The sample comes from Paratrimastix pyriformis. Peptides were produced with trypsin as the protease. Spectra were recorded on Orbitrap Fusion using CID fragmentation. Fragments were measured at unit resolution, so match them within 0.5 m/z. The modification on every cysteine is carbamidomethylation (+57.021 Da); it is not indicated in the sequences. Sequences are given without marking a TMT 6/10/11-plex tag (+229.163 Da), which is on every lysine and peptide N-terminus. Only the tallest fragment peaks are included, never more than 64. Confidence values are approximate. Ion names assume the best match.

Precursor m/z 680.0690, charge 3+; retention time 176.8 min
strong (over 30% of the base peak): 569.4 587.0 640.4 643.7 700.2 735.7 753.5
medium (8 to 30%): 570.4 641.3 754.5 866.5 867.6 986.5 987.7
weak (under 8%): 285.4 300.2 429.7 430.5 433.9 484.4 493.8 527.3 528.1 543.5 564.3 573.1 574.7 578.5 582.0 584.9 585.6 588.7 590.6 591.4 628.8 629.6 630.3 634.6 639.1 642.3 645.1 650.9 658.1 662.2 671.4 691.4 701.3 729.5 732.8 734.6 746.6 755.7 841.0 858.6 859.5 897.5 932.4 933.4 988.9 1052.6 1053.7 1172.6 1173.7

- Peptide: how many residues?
  The peptide is 16 residues long.

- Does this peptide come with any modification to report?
  No.

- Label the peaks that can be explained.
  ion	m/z
y5	569.4
y6 +A	640.4
y7 +L	753.5
y8 +I	866.5
y9 +W	1052.6
y9^2	527.3
b5	729.5
b6 +E	858.6
b6^2	429.7
b7 +Q	986.5
b8 +W	1172.6
b8^2	587.0
b9^2 +I	643.7
b10^2 +L	700.2
b11^2 +A	735.7
b14^2 +PLL	897.5
y10-H2O^2	582.0
b9-H2O^2	634.6
y5+i	570.4
y6+i	641.3
y7+i	754.5
b6+i	859.5
b7+i	987.7

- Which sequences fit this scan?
  VTLDAEQWILAPLLAR
Confidence: confident, 99%
Runners-up: -